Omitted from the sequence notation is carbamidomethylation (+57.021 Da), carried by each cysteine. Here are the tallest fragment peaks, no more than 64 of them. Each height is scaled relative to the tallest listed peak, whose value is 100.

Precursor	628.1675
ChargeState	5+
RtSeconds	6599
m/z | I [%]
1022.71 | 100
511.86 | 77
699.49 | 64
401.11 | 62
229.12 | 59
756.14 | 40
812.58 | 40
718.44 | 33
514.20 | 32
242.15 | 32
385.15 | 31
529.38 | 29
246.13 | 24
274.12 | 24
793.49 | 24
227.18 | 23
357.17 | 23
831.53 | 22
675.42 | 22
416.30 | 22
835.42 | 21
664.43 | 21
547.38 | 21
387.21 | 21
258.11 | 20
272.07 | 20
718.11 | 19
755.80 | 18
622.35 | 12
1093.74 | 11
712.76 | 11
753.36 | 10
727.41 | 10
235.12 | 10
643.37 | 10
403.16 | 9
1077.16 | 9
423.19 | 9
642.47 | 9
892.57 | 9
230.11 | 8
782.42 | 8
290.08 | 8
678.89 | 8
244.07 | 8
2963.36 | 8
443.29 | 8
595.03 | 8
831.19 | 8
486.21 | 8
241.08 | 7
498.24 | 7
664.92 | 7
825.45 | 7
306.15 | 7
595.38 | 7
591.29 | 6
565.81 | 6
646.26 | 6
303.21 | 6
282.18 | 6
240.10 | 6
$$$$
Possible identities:
#1 DLQECLLIQLQGIREPHAPLLGLIIKR, almost certain, 99%
Modified residues: only the fixed ones; Monoisotopic mass: 3135.7954 Da; Precursor mass error: +1.8 ppm; Share of listed intensity explained: 77%; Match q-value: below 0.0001; Source protein: RNA polymerase sigma-54 factor (rpoN, Q1DDF1); Observed mass: 3135.801 Da
Peak labels: 227.18: int LL, 229.12: b2, 230.11: int QE-CO, 235.12: int PH, 240.10: int QE-H2O, 242.15: int LQ, 246.13: int CL-CO, 258.11: int QE, 272.07: int EC-H2O, 274.12: int CL, 282.18: int APL, 290.08: int EC, 303.21: y2, 306.15: int PHA, 357.17: b3, 385.15: int ECL-H2O, 387.21: int CLL, 403.16: int ECL, 416.30: y3, 443.29: y12³⁺, 511.86: y9²⁺, 529.38: y4, 547.38: y10²⁺, 595.03: y16³⁺, 642.47: y5, 646.26: b5, 664.43: y12²⁺, 675.42: y18³⁺, 699.49: y6, 718.11: y19³⁺, 718.44: y19³⁺ isotope, 755.80: y20³⁺, 756.14: y20³⁺ isotope, 793.49: y21³⁺, 812.58: y7, 831.19: y22³⁺, 831.53: y22³⁺ isotope, 1022.71: y9, 1093.74: y10

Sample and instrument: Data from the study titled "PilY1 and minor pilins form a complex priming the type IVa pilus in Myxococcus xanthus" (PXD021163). The origin of the sample is Myxococcus xanthus DK 1622. Recorded for this sample: strain: DK1622 derivative. The peptides result from digestion with trypsin. Source instrument: Q Exactive.